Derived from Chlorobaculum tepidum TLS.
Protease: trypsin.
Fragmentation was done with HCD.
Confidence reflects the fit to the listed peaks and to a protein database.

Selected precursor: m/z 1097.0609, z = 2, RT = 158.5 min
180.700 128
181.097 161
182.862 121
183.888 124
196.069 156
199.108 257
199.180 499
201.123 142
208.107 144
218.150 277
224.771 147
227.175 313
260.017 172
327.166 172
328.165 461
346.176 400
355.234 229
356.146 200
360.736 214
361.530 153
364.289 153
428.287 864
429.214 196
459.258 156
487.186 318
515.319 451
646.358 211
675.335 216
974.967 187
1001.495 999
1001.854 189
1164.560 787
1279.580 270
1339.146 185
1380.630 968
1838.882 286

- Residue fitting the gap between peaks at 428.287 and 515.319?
  The match is serine (S): gap 87.032, residue mass 87.032.

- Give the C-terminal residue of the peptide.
  Lysine, i.e. K.

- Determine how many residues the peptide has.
  19 residues long.

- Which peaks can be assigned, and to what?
  y2+ +AK at 218.15 | y4+ +PL at 428.29 | y5+ +S at 515.32 | y6+ +M at 646.36 | y9+ +PEE at 1001.50 | y10+ +Y at 1164.56 | y11+ +D at 1279.58 | y12+ +T at 1380.63 | y16+ at 1838.88 | b2+ +LI at 227.18 | b3+ +Q at 355.23 | y2-NH3+ at 201.12 | y17-H2O++ at 974.97 | a2+ at 199.18 | PT-H2O internal at 181.10 | PT internal at 199.11 | QPT internal at 327.17 | PTF-H2O internal at 328.17 | PTF internal at 346.18 | PEE internal at 356.15 | MSPL internal at 429.21 | PTFI internal at 459.26 | PEEM internal at 487.19 | PTFITD internal at 675.34

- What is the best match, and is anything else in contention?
  * LIQPTFITDYPEEMSPLAK [confident]

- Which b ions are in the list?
  b2 and b3.

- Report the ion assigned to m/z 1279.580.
  That peak, m/z 1279.580, is y11+: the last 11 residues (DYPEEMSPLAK), charge 1+.

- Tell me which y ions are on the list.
  y2, y4, y5, y6, y9, y10, y11, y12 and y16.

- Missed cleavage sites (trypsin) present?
  It has none.